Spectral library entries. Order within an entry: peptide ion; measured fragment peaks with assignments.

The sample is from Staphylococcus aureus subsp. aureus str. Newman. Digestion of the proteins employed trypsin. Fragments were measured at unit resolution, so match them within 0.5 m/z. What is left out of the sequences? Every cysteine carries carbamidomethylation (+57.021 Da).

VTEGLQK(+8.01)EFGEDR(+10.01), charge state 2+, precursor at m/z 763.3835
300.18(24) "y(2)"
486.28(18) "y(4)"
563.98(8)
598.81(90) "y(10)²⁺"
628.39(13) "b(6)"
632.34(11)
633.39(78) "y(5)"
634.33(12) "y(5)+i"
654.49(44)
663.27(52) "y(11)²⁺"
664.07(17)
710.97(31)
713.91(67) "y(12)²⁺"
718.71(23)
741.53(25)
744.54(45)
745.49(100)
753.70(36)
754.51(77) "parent-H2O²⁺"
875.50(14) "b(8)-H2O"
893.54(27) "b(8)"
897.57(15)
898.49(77) "y(7)"
899.57(17) "y(7)+i"
965.40(9)
966.21(14)
973.52(9)
1008.57(17) "y(8)-H2O"
1009.55(17) "y(8)-NH3"
1014.88(10)
1015.68(11)
1026.59(50) "y(8)"
1027.55(11) "y(8)+i"
1040.62(10) "b(9)"
1127.69(8)
1139.49(12)
1196.75(28) "y(10)"
1226.75(13) "b(11)"
1325.71(12) "y(11)"
1341.76(21) "b(12)"
How sure: secure, 99%